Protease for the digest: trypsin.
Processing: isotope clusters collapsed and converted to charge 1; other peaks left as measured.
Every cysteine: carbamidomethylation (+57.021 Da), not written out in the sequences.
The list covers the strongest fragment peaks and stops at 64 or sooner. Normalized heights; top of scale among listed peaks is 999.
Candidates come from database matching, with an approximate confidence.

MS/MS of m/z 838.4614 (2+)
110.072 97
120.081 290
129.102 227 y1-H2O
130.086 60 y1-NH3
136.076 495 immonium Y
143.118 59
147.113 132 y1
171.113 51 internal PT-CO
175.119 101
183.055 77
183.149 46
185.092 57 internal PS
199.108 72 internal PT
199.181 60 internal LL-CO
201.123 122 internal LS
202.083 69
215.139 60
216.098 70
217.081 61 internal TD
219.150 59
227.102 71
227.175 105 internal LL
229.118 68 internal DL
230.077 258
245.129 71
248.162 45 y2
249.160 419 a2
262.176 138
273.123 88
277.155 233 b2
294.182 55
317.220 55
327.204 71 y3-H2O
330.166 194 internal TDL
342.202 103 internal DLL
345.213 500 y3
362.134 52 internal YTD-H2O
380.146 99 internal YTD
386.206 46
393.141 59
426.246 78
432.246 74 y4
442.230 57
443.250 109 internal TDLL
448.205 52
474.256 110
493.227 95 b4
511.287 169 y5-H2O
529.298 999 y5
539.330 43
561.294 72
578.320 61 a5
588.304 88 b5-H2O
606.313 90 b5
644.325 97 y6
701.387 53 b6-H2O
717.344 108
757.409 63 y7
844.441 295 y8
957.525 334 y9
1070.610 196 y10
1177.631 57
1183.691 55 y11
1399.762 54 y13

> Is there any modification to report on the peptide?
Modifications to report: none.

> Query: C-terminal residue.
Lysine, i.e. K.

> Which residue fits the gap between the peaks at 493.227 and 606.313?
Gap of 113.086 observed, consistent with residue mass 113.084 for leucine or isoleucine (L/I).

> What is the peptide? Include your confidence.
LYTDLLLSLDPSPTK
Estimated probability: 99%
Could also be: none